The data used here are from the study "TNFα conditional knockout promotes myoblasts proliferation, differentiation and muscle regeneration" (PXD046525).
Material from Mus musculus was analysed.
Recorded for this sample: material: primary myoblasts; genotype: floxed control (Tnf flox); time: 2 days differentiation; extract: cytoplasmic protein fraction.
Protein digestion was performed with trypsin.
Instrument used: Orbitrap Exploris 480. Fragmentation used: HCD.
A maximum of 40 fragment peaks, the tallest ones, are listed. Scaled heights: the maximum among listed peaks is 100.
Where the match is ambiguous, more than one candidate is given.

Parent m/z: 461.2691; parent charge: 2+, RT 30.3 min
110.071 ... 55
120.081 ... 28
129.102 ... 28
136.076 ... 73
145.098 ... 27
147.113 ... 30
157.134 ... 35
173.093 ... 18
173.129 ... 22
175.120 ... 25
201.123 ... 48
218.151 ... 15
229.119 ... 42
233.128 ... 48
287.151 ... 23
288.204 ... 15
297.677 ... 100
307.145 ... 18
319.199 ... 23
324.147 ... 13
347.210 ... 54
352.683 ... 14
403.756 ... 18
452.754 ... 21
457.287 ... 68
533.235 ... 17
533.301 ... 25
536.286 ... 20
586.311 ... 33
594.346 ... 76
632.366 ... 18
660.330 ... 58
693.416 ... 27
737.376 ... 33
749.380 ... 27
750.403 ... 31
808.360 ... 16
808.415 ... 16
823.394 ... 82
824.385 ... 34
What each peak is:
| m/z | ion |
|---|---|
| 110.071 | imm(H) |
| 175.120 | y1 |
| 201.123 | a2 |
| 229.119 | b2 |
| 233.128 | b4++ |
| 297.677 | y5++ |
| 347.210 | y6++ |
| 403.756 | y7++ |
| 452.754 | p-NH3++ |
| 457.287 | y4 |
| 594.346 | y5 |
| 693.416 | y6 |
Putative peptide: DLVHGKPR, 99%
Chemical formula: C40H68N14O11
Error: +4.8 ppm
Share of listed intensity explained: 42%
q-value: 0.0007
Protein's organism: Mus musculus
Specificity: one end was not made by the enzyme
Order not shown by the fragments: G5-P7